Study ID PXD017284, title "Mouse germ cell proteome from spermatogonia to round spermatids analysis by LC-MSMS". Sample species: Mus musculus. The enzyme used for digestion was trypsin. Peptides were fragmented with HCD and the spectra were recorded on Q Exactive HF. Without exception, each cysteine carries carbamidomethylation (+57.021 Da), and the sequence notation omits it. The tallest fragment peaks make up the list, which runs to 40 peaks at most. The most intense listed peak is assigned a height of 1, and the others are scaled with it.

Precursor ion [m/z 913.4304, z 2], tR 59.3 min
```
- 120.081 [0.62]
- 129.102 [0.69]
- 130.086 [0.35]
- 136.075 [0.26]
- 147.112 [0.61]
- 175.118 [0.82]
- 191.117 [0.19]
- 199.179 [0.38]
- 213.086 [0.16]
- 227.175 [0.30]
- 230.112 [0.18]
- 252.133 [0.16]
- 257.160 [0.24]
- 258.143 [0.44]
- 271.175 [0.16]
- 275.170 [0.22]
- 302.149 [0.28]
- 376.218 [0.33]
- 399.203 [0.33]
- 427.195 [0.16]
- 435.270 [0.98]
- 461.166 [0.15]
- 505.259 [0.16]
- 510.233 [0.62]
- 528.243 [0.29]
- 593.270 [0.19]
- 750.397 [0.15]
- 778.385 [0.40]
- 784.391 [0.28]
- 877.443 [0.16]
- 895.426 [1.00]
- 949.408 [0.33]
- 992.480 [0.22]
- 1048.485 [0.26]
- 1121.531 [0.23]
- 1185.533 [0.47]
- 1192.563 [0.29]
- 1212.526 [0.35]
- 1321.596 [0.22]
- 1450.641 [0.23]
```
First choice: (-17.03)-QPAFTIHVDEAEETQK - 99%
Calculated monoisotopic mass: 1824.8530 Da
Precursor mass error: -3.7 ppm
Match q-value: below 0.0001
Source protein: Cyclin-A2 (Ccna2, P51943)
Taxon: Mus musculus
Observed mass: 1824.846 Da
Order not shown by the fragments: Q1-F4
Fragment matches: 120.08 [F immonium], 129.10 [y1-H2O+], 130.09 [y1-NH3+], 147.11 [y1+], 230.11 [int. TQ], 252.13 [a3+], 257.16 [y2-H2O+], 258.14 [y2-NH3+], 275.17 [y2+], 376.22 [y3+], 399.20 [a4+], 427.20 [b4+], 505.26 [y4+], 510.23 [b5-H2O+], 528.24 [b5+], 593.27 [y10++], 778.39 [b7+], 949.41 [y8+], 992.48 [b9+], 1048.49 [y9+], 1121.53 [b10+], 1185.53 [y10+], 1192.56 [b11+], 1321.60 [b12+], 1450.64 [b13+]